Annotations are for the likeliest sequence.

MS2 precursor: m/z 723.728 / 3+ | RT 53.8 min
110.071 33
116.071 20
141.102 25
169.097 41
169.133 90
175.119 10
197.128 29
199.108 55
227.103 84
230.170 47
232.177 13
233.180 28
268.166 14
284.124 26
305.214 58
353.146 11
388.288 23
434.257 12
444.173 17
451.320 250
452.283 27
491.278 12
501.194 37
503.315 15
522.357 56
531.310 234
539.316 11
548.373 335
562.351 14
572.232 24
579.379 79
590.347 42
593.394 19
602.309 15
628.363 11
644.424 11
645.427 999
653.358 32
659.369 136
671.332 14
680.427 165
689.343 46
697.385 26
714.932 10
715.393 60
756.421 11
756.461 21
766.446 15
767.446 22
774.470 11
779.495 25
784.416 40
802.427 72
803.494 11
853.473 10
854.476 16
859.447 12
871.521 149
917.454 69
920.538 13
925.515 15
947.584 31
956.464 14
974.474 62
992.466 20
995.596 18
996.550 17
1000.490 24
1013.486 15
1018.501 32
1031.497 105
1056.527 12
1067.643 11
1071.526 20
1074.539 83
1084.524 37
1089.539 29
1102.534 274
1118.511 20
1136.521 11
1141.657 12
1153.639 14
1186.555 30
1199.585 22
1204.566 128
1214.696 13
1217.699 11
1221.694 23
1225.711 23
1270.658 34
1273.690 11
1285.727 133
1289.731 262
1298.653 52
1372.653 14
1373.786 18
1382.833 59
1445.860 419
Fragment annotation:
AP-CO internal	141.102
AP internal	169.097
PV-CO internal	169.133
PV internal	197.128
EP-CO internal	199.108
EP internal	227.103
APV internal	268.166
intact tag	305.214
PSSGD internal	444.173
y1	451.320
PSSGDG internal	501.194
a2	503.315
b2	531.310
y2	548.373
b3	628.363
y3	645.427
b4-H2O	697.385
b4	715.393
y4-H2O	756.461
y4	774.470
b5-H2O	784.416
b5	802.427
b6	859.447
y5	871.521
b7-H2O	956.464
b7	974.474
b8-H2O	1013.486
b8	1031.497
y7	1067.643
a9	1074.539
b9-H2O	1084.524
b9	1102.534
b10	1199.585
a11	1270.658
b11	1298.653
Top hit: [TMTpro]-PEPSSGDGAPVPEPPK[TMTpro]
Probability: 0.98
Chemical formula: C84[13C]14H155N19[15N]4O31; Intensity explained: 57%; Backbone bonds with an ion: 14 of 15; Source protein: Reticulon-1 (Rtn1, Q64548); Protein positions: 533-548; Order not fixed by the main ion series: P1-E2

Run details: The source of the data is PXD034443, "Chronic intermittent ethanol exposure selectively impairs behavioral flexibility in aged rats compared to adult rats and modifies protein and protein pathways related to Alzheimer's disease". Taxonomy: Rattus norvegicus. Recorded for this sample: material: hippocampus; time: aged (70 weeks old at start); tmt mix: ethanol gavage and water gavage rats; fraction: 15. Digestion of the proteins employed trypsin. The mass spectrometer used for acquisition was Q Exactive HF.